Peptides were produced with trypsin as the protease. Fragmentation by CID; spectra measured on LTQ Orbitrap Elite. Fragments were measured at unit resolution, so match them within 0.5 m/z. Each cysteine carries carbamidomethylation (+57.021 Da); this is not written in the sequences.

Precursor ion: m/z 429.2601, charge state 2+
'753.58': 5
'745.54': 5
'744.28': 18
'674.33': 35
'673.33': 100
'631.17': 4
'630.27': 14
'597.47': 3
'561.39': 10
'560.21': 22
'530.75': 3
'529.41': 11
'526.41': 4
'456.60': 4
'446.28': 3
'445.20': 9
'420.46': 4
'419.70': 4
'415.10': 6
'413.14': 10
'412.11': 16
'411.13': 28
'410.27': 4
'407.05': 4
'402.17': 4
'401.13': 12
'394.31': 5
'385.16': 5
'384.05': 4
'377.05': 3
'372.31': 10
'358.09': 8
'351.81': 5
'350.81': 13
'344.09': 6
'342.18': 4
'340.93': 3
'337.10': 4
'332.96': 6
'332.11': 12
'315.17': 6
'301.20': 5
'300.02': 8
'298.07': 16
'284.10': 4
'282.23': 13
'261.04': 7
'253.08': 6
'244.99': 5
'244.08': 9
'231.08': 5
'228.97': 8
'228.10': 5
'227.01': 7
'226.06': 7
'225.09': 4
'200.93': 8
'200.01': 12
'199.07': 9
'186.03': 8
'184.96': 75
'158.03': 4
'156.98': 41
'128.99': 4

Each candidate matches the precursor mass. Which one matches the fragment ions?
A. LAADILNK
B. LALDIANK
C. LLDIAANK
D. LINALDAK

B; LALDIANK. The number of matched b and y ions is 9 for A, 13 for B, 9 for C and 8 for D.

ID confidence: secure
Fragment annotation: y1-H2O+ at 128.99, a2+ at 156.98, b2+ at 184.96, y2-NH3+ at 244.08, y2+ at 261.04, b3+ at 298.07, y3-NH3+ at 315.17, y3+ at 332.11, a4+ at 385.16, y4+ at 445.20, y4+ 13C at 446.28, y5+ at 560.21, y5+ 13C at 561.39, y6+ at 673.33, y6+ 13C at 674.33, y7+ at 744.28